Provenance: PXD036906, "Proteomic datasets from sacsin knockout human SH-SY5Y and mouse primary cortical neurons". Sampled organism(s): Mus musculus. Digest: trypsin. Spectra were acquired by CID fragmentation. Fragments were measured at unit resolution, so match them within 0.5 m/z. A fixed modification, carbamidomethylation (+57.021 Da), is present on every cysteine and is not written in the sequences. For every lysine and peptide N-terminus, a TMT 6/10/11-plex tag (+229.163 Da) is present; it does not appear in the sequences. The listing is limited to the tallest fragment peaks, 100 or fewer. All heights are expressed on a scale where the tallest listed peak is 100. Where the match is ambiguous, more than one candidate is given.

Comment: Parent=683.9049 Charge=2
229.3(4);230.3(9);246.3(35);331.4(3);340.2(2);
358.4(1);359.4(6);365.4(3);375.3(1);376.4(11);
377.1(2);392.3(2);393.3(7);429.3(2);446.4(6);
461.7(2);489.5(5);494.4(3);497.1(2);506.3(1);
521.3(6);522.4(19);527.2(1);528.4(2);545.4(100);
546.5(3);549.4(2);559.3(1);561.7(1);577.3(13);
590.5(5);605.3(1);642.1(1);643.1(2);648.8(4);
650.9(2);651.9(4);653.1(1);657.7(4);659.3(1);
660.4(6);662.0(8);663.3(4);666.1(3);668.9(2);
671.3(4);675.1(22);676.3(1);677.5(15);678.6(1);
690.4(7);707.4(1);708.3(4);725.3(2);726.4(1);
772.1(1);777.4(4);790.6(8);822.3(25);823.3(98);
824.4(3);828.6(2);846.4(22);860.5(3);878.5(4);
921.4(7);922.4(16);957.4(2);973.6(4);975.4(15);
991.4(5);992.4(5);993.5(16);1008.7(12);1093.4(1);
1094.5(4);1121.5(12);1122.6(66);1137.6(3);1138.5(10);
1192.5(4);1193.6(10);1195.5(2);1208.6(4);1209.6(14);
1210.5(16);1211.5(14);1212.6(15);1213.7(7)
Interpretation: ESMISTIK [90%]
Monoisotopic mass: 1365.7943 Da
Share of listed intensity explained: 15%
Annotated peaks:
- 331.4: a1
- 376.4: y1
- 446.4: b2
- 489.5: y2
- 577.3: b3
- 590.5: y3
- 675.1: parent-H2O++
- 677.5: y4
- 678.6: y4 13C
- 690.4: b4
- 777.4: b5
- 790.6: y5
- 860.5: b6-H2O
- 878.5: b6
- 973.6: b7-H2O
- 1008.7: y7